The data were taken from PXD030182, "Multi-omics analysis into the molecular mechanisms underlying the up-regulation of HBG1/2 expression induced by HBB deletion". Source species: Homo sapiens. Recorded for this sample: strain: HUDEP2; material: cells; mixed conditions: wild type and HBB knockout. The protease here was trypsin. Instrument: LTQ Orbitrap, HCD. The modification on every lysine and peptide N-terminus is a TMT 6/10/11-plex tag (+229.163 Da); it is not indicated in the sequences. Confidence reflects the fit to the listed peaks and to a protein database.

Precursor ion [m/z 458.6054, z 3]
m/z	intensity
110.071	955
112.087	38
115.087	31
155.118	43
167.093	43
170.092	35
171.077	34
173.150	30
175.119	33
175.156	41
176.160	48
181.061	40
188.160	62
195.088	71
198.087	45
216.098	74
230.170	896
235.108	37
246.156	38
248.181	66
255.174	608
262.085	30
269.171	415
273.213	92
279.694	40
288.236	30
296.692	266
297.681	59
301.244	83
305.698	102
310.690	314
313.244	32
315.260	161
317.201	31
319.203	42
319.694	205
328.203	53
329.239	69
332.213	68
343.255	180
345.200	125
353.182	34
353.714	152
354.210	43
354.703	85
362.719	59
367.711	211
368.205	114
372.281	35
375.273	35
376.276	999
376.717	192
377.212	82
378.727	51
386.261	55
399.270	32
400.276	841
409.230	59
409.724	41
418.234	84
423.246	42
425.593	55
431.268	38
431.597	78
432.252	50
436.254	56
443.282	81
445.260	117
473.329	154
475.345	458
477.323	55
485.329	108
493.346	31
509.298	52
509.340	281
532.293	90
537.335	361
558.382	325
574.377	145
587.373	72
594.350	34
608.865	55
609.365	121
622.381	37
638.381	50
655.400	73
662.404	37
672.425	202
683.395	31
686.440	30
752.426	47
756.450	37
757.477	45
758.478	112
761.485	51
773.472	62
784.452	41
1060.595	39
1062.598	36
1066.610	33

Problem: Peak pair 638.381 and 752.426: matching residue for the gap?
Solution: The spacing of 114.045 matches asparagine (N), whose residue mass is 114.043.

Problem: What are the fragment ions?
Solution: 110.07 is imm(H), 167.09 is internal-GH-CO, 195.09 is internal-GH, 198.09 is internal-TN-H2O, 216.10 is internal-TN, 230.17 is tag ion, 262.09 is internal-NM[Oxidation], 269.17 is b3^2, 310.69 is b4-H2O^2, 315.26 is a1, 319.69 is b4^2, 343.26 is b1, 367.71 is b5-H2O^2, 368.21 is b5-NH3^2, 372.28 is a2, 376.28 is y1, 376.72 is b5^2, 400.28 is b2, 475.35 is y2, 509.34 is a3, 537.34 is b3, 558.38 is y3-CH4SO, 622.38 is y3, 638.38 is b4, 672.43 is y4-CH4SO, 752.43 is b5, 773.47 is y5-CH4SO

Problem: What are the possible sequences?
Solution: IGHTNM[Oxidation]VK (99%)